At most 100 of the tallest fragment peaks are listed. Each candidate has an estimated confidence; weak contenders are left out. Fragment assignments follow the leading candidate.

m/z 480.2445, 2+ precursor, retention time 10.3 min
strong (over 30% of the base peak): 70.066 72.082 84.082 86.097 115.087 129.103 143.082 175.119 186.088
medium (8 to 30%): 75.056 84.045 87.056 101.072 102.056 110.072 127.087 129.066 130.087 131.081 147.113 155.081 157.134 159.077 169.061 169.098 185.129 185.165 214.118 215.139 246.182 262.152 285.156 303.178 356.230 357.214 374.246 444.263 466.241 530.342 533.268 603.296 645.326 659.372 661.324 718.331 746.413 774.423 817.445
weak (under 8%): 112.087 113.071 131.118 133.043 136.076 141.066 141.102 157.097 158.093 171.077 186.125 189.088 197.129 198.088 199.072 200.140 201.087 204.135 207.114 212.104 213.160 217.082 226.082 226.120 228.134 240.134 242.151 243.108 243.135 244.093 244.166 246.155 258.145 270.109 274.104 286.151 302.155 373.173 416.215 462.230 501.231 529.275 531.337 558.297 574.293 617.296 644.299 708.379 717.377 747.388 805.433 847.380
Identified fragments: 175.119 y1 +R | 262.152 y2 +S | 462.230 y4 +AE | 533.268 y5 +A | 661.324 y6 +Q | 186.088 b2 +GQ | 644.299 y6-NH3 | 169.061 b2-NH3 | 158.093 a2 | 84.045 immonium E-H2O | 86.097 immonium L/I | 101.072 immonium Q | 102.056 immonium E | 112.087 immonium R-NH3
Interpretation: GQLQAAESR
Certainty: 99%
Precursor mass error: -9.1 ppm | Share of listed intensity explained: 22% | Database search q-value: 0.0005 | Protein match: TSC complex subunit 1 (TSC1, A0ABI7ZW75) | Position in protein: 938-946 | Observed mass: 958.474 Da

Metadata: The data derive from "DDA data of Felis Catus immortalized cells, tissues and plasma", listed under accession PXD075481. Taxon: Felis catus. Resource study building a PeptideAtlas of the domestic cat proteome from immortalized feline cell lines, several tissues and serum using DDA proteomics. Tissues come from a single healthy cat, acquired as technical replicate runs; the aim is identification coverage, not comparison between groups. Experimental condition: material: brain tissue; health: healthy. Proteins were cut into peptides with trypsin. Fragmentation was carried out by HCD, with Q Exactive HF as the instrument.